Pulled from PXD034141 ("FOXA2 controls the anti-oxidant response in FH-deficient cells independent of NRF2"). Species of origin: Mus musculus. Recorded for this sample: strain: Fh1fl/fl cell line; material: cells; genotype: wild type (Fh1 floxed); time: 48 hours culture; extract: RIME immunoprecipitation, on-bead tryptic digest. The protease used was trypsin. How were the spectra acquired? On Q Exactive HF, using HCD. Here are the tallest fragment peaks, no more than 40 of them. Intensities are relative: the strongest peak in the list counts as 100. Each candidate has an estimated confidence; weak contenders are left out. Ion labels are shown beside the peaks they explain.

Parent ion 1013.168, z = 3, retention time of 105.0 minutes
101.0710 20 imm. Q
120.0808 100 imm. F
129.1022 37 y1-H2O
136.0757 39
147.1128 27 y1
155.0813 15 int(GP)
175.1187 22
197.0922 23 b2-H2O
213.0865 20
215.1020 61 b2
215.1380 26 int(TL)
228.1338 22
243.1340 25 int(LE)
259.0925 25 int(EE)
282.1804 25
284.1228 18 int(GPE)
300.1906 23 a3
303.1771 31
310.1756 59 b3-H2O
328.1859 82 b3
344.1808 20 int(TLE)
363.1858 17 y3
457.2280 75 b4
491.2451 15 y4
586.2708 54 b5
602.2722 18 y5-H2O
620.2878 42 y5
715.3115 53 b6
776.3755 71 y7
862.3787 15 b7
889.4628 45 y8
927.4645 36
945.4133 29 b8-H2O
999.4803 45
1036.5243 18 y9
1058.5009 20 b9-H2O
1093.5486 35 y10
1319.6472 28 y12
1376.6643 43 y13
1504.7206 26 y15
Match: [Acetyl]-ATLEEEFTLSTGVLGAGPEGFLGVEQTDK
Assignment confidence: 99%
Modifications: acetylation on the N-terminus | Monoisotopic mass: 3036.4815 Da | Matched intensity: 83% | From protein: Nucleolar protein 11 (Nol11, Q8BJW5) | Residues: 2-30 | Organism: Mus musculus